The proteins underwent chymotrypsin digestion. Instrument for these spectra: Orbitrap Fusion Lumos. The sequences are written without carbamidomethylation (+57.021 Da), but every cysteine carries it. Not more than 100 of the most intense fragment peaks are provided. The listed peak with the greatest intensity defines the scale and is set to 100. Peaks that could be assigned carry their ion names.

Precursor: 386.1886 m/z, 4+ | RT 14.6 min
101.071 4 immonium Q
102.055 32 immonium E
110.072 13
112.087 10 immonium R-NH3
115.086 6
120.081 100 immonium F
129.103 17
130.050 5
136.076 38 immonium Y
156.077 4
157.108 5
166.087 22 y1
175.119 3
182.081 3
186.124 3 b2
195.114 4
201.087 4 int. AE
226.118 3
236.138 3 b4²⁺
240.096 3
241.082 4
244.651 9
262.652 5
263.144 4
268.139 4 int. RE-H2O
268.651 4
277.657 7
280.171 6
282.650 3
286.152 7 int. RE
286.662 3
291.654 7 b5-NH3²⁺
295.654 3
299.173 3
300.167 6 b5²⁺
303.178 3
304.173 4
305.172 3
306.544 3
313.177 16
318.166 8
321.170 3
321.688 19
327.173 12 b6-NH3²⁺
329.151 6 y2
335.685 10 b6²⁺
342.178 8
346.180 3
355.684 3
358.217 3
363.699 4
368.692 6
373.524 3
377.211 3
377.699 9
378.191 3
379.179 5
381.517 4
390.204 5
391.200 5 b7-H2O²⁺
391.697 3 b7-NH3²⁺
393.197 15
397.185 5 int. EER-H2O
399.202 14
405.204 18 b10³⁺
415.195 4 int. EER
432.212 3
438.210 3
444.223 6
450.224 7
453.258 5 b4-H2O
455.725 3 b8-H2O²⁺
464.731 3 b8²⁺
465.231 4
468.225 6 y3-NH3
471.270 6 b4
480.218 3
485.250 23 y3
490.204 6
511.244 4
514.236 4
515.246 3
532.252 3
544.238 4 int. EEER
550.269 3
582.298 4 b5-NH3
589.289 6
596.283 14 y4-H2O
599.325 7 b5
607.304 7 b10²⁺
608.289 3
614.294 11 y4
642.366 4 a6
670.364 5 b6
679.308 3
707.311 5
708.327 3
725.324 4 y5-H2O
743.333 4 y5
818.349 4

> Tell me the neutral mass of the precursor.
(m/z − 1.00728) × 4 = 1540.725 Da.

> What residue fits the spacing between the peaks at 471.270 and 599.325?
They sit 128.055 apart, and that matches glutamine (Q) (residue mass 128.059).

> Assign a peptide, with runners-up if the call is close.
GKREQAEEERYF - very strong, 99%

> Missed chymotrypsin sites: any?
It contains 1, located after Y11.

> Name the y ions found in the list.
y1, y2, y3, y4 and y5.

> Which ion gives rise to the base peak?
You are looking at immonium F at m/z 120.081, which corresponds to the immonium ion of phenylalanine.